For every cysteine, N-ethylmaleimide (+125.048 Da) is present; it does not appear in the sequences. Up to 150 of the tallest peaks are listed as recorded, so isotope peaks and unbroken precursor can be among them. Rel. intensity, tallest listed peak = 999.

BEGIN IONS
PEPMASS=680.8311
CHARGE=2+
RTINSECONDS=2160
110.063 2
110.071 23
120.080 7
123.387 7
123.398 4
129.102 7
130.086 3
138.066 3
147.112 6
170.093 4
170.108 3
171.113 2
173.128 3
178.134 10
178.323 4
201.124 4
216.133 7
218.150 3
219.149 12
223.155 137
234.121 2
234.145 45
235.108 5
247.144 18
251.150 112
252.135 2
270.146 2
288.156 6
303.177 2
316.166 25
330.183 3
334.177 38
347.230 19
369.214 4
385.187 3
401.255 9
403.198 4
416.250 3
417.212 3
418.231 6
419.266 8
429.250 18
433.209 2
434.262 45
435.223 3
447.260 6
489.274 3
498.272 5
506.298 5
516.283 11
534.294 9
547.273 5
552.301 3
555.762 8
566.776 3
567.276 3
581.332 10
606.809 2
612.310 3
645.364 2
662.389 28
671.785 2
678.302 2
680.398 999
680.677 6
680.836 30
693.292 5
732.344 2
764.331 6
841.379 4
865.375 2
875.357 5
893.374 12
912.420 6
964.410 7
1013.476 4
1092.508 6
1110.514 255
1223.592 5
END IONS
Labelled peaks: 110.07 = Imm-H, 129.10 = y1-H2O, 130.09 = y1-NH3, 147.11 = y1, 201.12 = y2-NH3, 218.15 = y2, 223.16 = a2, 235.11 = int(AY), 251.15 = b2, 252.14 = int(PTA-H2O), 270.15 = int(PTA), 418.23 = y4, 433.21 = int(PTAY), 547.27 = y5, 555.76 = y10²⁺, 612.31 = y11²⁺, 680.84 = precursor²⁺, 693.29 = int(PTAYME), 841.38 = y7, 912.42 = y8, 1013.48 = y9, 1092.51 = y10-H2O, 1110.51 = y10, 1223.59 = y11
Plausible peptides: {"HIPTAYMEAEAK": 0.99}
Chemical formula: C60H93N15O19S; Share of listed intensity explained: 31%; Cleavages seen: 9 of 11; Measured neutral mass: 1359.648 Da

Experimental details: The study covers Yarrowia lipolytica and Rhodotorula toruloides. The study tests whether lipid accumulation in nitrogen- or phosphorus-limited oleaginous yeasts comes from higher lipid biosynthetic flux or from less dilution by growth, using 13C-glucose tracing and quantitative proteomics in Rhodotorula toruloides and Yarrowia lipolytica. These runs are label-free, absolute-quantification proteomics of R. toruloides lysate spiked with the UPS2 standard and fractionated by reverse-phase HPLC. Sample details: strain: IFO0880; material: cells; method: label-free data-dependent acquisition, Orbitrap Fusion Lumos. Enzymatic digestion was performed using trypsin. Fragmentation = HCD.